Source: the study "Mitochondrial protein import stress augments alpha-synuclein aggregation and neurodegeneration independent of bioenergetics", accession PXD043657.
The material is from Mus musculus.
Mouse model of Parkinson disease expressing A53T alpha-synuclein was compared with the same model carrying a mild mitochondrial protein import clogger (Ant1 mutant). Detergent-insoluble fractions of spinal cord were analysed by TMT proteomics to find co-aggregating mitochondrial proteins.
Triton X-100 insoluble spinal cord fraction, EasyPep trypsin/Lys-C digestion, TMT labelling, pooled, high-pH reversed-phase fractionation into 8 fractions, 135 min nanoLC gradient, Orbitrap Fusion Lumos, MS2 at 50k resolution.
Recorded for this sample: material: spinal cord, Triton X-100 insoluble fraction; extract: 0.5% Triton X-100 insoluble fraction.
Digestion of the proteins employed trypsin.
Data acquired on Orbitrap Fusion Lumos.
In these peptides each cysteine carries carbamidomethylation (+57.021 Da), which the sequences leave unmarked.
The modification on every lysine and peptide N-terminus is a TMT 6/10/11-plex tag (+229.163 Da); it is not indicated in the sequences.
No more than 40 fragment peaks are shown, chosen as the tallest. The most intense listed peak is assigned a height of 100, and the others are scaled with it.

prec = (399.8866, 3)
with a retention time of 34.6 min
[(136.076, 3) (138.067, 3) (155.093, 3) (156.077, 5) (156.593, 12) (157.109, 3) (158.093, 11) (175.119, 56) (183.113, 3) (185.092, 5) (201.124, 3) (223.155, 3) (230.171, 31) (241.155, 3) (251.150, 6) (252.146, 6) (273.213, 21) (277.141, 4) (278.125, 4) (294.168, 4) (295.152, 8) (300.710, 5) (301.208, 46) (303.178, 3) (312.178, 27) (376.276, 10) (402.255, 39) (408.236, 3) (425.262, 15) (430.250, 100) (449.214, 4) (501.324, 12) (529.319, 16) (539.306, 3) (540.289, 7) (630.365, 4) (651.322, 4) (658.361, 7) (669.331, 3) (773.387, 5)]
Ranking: {"AEVEN[+0.9840]LHR": "almost certain, 99%"}
Modifications: deamidation on N5; Theoretical neutral mass: 1196.6352 Da; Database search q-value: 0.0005; Organism: Mus musculus; Observed mass: 1196.638 Da
Ion assignments: [(175.119, "y1"), (312.178, "y2"), (156.593, "y2^2"), (425.262, "y3"), (540.289, "y4"), (669.331, "y5"), (301.208, "b1"), (430.250, "b2"), (529.319, "b3"), (658.361, "b4"), (773.387, "b5"), (157.109, "y1-18"), (158.093, "y1-17"), (294.168, "y2-18"), (295.152, "y2-17"), (408.236, "y3-17"), (651.322, "y5-18"), (273.213, "a1"), (402.255, "a2"), (501.324, "a3"), (630.365, "a4"), (223.155, "int(LH-28)"), (251.150, "int(LH)"), (230.171, "whole tag")]